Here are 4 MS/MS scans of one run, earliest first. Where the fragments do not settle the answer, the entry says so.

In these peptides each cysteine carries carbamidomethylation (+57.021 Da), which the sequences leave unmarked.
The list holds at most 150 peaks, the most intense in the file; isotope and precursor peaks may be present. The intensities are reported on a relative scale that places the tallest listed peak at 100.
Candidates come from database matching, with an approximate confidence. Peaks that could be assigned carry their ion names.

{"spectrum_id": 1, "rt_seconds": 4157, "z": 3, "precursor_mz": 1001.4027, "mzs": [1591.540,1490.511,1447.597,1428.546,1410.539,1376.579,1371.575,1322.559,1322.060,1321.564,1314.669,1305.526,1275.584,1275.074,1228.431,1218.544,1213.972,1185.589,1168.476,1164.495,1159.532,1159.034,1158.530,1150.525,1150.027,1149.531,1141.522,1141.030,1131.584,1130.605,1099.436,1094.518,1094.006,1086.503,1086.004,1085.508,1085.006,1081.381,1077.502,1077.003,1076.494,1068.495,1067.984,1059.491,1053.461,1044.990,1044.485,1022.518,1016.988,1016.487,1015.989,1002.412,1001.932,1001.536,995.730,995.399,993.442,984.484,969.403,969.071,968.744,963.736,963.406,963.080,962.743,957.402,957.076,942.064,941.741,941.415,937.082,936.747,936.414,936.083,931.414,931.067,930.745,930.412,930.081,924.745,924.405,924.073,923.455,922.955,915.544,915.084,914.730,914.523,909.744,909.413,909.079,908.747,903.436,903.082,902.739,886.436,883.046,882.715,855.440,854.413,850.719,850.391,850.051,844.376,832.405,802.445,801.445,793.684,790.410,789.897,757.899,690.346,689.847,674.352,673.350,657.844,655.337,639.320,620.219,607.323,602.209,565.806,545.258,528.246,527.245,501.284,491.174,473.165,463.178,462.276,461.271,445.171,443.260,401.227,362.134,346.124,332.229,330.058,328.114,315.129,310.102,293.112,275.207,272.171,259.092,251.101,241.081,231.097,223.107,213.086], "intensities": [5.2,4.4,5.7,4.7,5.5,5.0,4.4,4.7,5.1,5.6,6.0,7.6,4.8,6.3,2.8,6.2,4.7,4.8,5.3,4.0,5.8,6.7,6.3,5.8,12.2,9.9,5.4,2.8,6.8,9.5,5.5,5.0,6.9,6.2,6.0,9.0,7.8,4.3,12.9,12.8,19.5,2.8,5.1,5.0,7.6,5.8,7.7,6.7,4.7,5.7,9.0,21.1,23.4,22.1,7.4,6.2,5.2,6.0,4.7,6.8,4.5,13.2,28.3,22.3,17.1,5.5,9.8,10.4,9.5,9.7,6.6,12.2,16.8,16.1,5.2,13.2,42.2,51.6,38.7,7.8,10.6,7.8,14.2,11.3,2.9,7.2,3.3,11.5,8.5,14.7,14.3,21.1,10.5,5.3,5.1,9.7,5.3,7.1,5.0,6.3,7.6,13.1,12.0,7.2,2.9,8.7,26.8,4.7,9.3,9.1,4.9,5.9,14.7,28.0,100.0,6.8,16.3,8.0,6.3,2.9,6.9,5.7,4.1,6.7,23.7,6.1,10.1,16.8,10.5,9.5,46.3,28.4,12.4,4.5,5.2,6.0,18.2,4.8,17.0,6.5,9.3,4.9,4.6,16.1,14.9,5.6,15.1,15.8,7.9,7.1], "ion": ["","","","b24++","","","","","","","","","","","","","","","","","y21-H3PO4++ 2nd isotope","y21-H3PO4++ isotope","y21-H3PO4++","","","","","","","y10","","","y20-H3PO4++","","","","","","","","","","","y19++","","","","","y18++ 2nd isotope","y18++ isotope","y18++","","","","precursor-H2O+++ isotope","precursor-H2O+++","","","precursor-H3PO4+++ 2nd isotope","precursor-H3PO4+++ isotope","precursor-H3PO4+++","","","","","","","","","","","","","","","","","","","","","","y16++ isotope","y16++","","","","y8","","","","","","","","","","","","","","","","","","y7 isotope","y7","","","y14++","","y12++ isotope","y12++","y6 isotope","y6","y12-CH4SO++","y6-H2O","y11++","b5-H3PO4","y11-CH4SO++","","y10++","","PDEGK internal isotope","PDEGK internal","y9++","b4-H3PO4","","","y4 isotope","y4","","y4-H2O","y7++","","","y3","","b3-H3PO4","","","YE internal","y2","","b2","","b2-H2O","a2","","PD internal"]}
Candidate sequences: {"EES[+79.9663]YES[+79.9663]SGEHESLTM[+15.9949]ESLKPDEGKK": "75%", "EES[+79.9663]YESS[+79.9663]GEHESLTM[+15.9949]ESLKPDEGKK": "15%", "EESYES[+79.9663]S[+79.9663]GEHESLTM[+15.9949]ESLKPDEGKK": "5%"}
Protein match: Microtubule-associated protein 2 (Map2, P15146)
Protein positions: 1135-1159

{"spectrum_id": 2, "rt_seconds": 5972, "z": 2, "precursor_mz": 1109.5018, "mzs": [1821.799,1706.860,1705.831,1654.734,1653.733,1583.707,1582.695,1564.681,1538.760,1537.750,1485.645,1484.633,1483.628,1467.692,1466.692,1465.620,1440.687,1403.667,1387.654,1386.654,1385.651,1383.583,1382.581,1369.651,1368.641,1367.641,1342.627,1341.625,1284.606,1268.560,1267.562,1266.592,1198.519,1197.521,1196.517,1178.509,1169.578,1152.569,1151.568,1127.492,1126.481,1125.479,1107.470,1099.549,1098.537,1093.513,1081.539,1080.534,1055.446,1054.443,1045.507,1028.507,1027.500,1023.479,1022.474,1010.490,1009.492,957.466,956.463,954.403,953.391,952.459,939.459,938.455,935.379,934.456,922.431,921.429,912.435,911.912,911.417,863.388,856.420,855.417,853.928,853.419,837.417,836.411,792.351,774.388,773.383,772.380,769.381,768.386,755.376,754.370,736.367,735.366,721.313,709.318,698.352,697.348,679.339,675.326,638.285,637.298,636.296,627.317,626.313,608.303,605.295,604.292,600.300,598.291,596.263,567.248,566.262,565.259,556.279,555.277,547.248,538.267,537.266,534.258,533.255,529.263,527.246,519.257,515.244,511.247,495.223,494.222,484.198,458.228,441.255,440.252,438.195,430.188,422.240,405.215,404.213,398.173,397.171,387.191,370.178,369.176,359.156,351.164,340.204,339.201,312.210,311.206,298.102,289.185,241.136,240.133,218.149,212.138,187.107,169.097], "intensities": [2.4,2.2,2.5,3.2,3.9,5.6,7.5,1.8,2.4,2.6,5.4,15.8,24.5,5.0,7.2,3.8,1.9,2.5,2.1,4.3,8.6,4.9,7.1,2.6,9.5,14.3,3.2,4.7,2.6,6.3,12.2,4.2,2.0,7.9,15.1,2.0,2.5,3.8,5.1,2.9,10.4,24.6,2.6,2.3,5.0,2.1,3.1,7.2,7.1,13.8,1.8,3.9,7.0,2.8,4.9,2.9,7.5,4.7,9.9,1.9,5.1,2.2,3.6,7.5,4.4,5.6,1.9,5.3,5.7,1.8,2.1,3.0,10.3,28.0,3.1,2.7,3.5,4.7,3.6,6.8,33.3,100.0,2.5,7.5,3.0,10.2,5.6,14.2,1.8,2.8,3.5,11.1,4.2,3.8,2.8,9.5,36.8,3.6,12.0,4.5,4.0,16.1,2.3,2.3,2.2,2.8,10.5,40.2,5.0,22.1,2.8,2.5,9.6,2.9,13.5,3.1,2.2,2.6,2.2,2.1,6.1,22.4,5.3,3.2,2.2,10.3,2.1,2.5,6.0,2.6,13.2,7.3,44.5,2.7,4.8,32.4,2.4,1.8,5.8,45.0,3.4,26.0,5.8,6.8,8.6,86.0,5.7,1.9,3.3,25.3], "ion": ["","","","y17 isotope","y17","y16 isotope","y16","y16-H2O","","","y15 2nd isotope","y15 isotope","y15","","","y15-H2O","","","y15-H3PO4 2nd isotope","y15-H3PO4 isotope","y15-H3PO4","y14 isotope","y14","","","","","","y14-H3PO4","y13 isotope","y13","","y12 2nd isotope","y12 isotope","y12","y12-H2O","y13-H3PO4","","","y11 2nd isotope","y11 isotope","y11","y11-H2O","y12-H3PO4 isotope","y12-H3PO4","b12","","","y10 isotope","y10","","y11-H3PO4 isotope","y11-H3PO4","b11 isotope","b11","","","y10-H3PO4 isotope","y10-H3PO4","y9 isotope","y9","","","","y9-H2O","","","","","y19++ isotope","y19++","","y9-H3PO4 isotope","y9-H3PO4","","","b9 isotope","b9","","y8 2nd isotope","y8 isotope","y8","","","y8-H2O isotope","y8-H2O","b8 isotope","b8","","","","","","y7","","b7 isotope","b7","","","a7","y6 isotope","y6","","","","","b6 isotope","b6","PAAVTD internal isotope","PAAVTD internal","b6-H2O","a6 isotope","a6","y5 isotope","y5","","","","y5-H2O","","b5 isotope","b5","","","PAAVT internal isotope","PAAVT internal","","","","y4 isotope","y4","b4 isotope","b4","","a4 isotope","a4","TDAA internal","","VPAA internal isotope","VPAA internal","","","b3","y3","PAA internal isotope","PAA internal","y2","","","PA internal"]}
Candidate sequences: {"[-17.0265]-QADVPAAVTDAAATT[+79.9663]PAAEDAAK": "99%"}
Modified residues: cyclisation to pyroglutamate on the N-terminus and phosphorylation on T15
Chemical formula: C90H145N24O39P
Share of listed intensity explained: 79%
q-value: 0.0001
Protein match: Neuromodulin (Gap43, P07936)
Protein positions: 158-180
Order taken from the database: Q1-D3, A22-K23

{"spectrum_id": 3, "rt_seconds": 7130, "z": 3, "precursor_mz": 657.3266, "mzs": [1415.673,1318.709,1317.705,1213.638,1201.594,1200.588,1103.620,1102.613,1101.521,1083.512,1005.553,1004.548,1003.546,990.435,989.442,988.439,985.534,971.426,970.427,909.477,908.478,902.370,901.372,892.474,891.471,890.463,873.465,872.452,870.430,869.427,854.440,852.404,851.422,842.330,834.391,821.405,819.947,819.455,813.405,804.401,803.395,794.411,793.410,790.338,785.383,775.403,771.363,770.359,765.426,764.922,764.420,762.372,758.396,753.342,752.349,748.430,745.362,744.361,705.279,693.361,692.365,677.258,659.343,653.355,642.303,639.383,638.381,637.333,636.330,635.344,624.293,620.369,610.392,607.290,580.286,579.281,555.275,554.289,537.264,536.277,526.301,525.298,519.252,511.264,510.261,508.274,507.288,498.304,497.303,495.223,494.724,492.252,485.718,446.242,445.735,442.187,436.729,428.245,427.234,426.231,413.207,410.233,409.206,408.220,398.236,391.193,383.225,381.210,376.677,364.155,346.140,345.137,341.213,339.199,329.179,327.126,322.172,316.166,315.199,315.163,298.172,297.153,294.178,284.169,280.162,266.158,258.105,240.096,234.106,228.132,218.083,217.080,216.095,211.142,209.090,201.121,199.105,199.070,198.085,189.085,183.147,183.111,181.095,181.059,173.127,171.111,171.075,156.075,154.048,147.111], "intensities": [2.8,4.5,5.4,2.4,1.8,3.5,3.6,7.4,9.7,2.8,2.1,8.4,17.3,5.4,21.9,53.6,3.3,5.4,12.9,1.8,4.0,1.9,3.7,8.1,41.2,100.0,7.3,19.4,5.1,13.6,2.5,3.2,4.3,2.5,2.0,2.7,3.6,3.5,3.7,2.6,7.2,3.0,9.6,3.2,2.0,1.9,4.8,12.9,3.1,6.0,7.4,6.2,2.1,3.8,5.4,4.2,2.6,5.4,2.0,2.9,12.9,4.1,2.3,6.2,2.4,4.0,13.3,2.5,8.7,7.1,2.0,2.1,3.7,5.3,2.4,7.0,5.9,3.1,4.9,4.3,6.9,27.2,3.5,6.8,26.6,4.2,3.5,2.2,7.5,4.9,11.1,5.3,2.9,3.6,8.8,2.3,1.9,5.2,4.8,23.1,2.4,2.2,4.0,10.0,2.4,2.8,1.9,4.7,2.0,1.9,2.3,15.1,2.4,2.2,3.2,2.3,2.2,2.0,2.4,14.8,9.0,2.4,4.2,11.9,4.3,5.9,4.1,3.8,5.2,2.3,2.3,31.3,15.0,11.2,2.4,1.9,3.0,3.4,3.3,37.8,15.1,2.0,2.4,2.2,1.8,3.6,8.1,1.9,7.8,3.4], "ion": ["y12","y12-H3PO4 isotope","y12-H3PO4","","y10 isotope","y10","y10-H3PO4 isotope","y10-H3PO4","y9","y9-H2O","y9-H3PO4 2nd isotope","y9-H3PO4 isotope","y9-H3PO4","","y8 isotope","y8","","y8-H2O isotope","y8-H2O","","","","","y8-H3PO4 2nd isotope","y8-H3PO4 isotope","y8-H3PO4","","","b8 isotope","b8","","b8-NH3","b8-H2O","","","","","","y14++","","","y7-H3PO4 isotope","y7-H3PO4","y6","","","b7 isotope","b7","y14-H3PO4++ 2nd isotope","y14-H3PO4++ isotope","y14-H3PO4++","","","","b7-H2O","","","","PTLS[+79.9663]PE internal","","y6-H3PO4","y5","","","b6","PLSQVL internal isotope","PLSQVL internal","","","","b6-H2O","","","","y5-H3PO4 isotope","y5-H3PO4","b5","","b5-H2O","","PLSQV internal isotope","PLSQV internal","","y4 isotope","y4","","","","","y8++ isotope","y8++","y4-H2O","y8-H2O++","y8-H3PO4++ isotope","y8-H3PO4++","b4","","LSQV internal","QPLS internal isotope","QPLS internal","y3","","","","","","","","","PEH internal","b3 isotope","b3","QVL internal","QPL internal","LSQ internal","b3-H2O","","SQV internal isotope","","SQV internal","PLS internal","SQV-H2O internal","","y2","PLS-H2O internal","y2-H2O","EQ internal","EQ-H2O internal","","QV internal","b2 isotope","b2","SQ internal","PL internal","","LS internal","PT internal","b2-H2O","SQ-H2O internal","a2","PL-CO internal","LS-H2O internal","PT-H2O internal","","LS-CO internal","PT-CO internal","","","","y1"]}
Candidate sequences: {"SEQPLSQVLPTLS[+79.9663]PEHK": "99%"}
Modified residues: phosphorylation on S13
Chemical formula: C83H137N22O31P
Share of listed intensity explained: 77%
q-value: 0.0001
Protein match: Serine/arginine repetitive matrix 2 (Srrm2, A0A8I6A2Y2)
Protein positions: 1206-1222
Order taken from the database: S1-E2, P10-T11

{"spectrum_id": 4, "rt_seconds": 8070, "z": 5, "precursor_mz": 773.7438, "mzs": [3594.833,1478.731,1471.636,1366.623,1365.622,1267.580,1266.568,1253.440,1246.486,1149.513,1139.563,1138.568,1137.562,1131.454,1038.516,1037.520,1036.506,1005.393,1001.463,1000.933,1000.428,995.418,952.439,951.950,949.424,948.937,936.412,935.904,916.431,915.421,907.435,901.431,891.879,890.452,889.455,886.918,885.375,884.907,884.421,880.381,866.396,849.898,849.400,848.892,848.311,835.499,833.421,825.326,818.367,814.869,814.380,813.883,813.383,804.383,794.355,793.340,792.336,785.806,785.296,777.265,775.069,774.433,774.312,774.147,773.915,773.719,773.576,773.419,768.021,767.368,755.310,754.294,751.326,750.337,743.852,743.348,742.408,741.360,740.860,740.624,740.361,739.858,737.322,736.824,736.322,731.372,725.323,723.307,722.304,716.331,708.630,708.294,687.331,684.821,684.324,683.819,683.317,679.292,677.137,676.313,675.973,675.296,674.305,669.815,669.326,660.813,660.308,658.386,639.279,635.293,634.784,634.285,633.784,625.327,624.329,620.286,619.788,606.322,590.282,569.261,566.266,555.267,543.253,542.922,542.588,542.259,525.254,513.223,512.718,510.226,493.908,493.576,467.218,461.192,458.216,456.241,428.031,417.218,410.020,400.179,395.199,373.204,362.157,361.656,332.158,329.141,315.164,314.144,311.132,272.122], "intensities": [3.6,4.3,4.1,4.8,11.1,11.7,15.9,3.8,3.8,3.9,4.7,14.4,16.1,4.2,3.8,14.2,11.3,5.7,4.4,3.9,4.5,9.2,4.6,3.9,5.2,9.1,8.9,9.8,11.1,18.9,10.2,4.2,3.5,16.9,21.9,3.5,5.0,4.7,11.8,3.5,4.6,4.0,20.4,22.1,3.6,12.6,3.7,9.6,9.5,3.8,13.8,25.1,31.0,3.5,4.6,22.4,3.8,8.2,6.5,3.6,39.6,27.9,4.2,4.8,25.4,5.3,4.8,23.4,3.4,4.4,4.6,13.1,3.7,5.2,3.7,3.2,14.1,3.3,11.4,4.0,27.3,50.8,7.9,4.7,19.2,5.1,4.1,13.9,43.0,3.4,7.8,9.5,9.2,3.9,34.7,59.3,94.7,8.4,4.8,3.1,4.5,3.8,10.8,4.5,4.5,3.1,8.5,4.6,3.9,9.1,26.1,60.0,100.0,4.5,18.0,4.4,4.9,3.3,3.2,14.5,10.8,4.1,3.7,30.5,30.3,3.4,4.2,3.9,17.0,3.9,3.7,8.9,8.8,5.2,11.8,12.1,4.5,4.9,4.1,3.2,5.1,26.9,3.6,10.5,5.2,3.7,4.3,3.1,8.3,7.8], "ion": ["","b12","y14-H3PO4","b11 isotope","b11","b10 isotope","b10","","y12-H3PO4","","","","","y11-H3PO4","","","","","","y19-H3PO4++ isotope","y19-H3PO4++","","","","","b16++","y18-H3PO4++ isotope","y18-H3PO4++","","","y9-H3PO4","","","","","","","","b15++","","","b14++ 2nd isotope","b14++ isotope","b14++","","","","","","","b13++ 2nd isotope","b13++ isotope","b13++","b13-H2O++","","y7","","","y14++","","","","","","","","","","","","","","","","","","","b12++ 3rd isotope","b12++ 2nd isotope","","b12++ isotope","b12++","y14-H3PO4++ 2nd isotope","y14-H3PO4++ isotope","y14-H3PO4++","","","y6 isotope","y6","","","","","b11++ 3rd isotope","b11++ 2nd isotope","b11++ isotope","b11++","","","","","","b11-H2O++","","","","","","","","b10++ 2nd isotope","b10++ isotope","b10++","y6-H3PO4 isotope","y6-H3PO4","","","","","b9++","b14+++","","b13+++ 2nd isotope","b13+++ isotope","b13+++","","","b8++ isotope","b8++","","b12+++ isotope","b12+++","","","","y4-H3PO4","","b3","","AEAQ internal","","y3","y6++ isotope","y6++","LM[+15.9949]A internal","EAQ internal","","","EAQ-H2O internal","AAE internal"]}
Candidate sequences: {"RPYPHDEELEVLM[+15.9949]AAEAQAEPKDGS[+79.9663]PDAPAT[+79.9663]PEK": "99%"}
Modified residues: oxidation on M13, phosphorylation on S25 and phosphorylation on T31
Chemical formula: C159H248N42O64P2S
Share of listed intensity explained: 62%
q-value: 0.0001
Protein match: Microtubule-associated protein 2 (Map2, P15146)
Protein positions: 1329-1362
Order taken from the database: R1-Y3, P4-E8, A17-E20, P21-D27, P29-T31, P32-K34

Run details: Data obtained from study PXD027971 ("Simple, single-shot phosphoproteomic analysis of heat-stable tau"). The study covers Macaca mulatta and Rattus norvegicus. Enzyme used for proteolysis: trypsin. Analysis was carried out on Q Exactive.